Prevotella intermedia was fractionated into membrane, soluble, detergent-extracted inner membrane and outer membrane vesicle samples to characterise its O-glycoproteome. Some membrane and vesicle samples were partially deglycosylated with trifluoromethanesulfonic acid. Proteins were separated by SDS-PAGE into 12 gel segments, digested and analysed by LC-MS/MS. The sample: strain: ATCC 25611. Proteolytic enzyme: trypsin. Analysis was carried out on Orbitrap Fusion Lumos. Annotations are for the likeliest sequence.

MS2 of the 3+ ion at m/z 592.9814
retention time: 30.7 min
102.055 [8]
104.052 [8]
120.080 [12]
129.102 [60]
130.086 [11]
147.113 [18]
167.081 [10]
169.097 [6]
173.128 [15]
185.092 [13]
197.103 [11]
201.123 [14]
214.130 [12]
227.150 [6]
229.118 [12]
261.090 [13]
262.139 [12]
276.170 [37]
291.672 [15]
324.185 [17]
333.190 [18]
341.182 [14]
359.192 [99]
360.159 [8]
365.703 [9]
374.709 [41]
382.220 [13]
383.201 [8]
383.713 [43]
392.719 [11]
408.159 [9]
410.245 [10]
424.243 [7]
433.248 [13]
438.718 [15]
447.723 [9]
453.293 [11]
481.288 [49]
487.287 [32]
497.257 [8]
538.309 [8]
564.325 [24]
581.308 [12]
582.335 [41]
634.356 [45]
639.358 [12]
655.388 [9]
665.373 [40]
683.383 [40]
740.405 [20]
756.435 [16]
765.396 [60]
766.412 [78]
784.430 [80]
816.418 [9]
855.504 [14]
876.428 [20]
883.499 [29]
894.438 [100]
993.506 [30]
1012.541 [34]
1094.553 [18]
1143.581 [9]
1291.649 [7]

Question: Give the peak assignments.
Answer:
mz,ion
147.113,y1 +K
262.139,y2 +D
359.192,y3 +P
487.287,y4 +K
634.356,y5 +F
765.396,y6 +M
383.201,y6^2
894.438,y7 +E
447.723,y7^2
993.506,y8 +V
497.257,y8^2
1094.553,y9 +T
214.130,b2 +GR
382.220,b4 +PA
481.288,b5 +V
582.335,b6 +T
291.672,b6^2
683.383,b7 +T
784.430,b8 +T
392.719,b8^2
883.499,b9 +V
1012.541,b10 +E
1143.581,b11 +M
129.102,y1-H2O
130.086,y1-NH3
341.182,y3-H2O
876.428,y7-H2O
438.718,y7-H2O^2
197.103,b2-NH3
564.325,b6-H2O
665.373,b7-H2O
333.190,b7-H2O^2
383.713,b8-H2O^2
433.248,b9-H2O^2
453.293,a5
655.388,a7
756.435,a8
855.504,a9
169.097,int(PA)
173.128,int(VT-CO)
201.123,int(VT)
229.118,int(VE)
261.090,int(EM)
276.170,int(FK)
360.159,int(VEM)
408.159,int(EMF)
102.055,imm(E)
104.052,imm(M)
120.080,imm(F)

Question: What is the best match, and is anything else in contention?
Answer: GRPAVTTTVEMFKPDK
Probability: 99%

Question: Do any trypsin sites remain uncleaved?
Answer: The peptide contains none.

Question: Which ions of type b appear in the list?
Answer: b2, b4, b5, b6, b7, b8, b9, b10 and b11.

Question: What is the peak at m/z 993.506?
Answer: m/z 993.506 is y8: the last 8 residues (VEMFKPDK), charge 1+.